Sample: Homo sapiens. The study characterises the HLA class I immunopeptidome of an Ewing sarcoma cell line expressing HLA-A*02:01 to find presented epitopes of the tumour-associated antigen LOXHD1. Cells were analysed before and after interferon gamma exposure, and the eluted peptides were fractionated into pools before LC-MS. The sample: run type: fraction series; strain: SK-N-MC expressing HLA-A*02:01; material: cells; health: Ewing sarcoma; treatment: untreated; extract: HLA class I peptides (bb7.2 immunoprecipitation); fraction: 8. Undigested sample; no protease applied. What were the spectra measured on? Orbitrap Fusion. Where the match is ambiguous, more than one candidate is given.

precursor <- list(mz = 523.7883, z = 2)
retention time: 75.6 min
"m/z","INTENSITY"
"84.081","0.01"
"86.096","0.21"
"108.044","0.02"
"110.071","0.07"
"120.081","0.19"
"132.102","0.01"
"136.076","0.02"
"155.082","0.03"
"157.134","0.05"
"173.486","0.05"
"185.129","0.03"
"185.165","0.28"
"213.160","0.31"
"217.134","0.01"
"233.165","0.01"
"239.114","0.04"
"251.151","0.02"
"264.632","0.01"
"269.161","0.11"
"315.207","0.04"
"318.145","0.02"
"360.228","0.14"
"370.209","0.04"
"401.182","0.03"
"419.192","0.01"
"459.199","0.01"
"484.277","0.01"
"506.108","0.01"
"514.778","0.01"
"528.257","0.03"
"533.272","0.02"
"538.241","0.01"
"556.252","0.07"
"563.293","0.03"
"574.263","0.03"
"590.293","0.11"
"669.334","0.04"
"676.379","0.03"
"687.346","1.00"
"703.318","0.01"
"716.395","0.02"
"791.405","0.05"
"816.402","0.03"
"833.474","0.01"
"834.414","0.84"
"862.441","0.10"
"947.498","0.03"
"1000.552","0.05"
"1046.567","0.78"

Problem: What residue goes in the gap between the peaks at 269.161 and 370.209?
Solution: With a residue mass of 101.048, threonine (T) matches the gap of 101.048.

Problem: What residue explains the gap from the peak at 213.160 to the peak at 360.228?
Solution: The observed gap, 147.068, agrees with the residue mass of phenylalanine (F), 147.068.

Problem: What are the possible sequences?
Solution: VLFPGYTHL, very high, 99%

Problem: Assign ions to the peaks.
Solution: 132.102 = y1+, 269.161 = y2+, 370.209 = y3+, 533.272 = y4+, 590.293 = y5+, 687.346 = y6+, 834.414 = y7+, 947.498 = y8+, 213.160 = b2+, 360.228 = b3+, 251.151 = y2-H2O+, 669.334 = y6-H2O+, 816.402 = y7-H2O+, 185.165 = a2+, 514.778 = parent-H2O++, 1046.567 = parent+, 155.082 = internal PG, 239.114 = internal TH, 318.145 = internal PGY, 419.192 = internal PGYT, 459.199 = internal GYTH, 556.252 = internal PGYTH, 86.096 = Imm-L/I, 110.071 = Imm-H, 120.081 = Imm-F, 136.076 = Imm-Y

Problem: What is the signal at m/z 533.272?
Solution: The identity of the m/z 533.272 peak is y4+: the last 4 residues (YTHL), charge 1+.